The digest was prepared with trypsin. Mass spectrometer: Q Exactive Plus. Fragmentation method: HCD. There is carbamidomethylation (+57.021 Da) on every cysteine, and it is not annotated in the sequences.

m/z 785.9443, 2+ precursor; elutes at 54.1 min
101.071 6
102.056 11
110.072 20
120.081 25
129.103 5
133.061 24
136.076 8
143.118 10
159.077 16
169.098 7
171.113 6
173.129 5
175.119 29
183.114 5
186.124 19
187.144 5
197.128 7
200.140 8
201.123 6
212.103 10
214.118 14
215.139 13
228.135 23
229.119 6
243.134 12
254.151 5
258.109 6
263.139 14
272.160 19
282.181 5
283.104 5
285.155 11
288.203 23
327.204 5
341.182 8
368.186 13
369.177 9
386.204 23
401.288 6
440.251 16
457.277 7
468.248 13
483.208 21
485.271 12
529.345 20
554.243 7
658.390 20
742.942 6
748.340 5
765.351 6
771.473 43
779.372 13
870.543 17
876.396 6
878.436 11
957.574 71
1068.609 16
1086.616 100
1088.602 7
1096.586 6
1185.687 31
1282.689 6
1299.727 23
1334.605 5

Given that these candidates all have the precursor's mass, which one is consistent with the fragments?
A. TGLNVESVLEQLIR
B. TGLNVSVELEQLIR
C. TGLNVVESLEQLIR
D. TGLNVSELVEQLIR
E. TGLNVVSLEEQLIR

Candidate A.

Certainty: 0.99
Matched peaks: immonium Q = 101.071, immonium E = 102.056, internal GL-CO = 143.118, b2 = 159.077, internal GL = 171.113, y1 = 175.119, internal NV-CO = 186.124, internal LN-CO = 200.140, internal VE-CO = 201.123, internal NV = 214.118, internal LE-CO = 215.139, internal LN = 228.135, internal VE = 229.119, internal LE = 243.134, b3-H2O = 254.151, internal EQ = 258.109, b3 = 272.160, internal GLN = 285.155, y2 = 288.203, internal LNV = 327.204, b4-NH3 = 369.177, b4 = 386.204, y3 = 401.288, a5 = 457.277, b5-NH3 = 468.248, b5 = 485.271, y4 = 529.345, y5 = 658.390, y6 = 771.473, y7 = 870.543, y8 = 957.574, y9-H2O = 1068.609, y9 = 1086.616, y10 = 1185.687, y11 = 1299.727